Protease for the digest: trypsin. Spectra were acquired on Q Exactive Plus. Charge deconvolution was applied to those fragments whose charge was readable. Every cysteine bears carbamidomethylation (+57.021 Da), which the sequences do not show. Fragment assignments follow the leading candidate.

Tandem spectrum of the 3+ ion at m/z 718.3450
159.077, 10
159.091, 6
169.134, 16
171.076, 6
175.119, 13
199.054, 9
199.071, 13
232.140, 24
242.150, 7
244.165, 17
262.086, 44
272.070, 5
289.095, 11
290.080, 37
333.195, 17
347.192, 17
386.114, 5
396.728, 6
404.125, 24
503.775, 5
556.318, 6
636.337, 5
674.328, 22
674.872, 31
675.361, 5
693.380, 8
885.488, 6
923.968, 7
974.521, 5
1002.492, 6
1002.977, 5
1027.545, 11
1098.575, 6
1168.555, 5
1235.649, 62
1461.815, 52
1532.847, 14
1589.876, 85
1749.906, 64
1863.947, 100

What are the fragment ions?
m/z 175.119: y1
m/z 232.140: y2
m/z 1235.649: y11
m/z 674.872: y12²⁺
m/z 1461.815: y13
m/z 1532.847: y14
m/z 1589.876: y15
m/z 1749.906: y16
m/z 1863.947: y17
m/z 290.080: b2
m/z 404.125: b3
m/z 923.968: y17-NH3²⁺
m/z 272.070: b2-H2O
m/z 386.114: b3-H2O
m/z 262.086: a2
m/z 242.150: internal GAL
m/z 289.095: internal CGA

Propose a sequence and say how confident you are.
CENCGALIGYLTNGRLEGR [confident]

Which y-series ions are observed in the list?
y1, y2, y11, y12, y13, y14, y15, y16 and y17.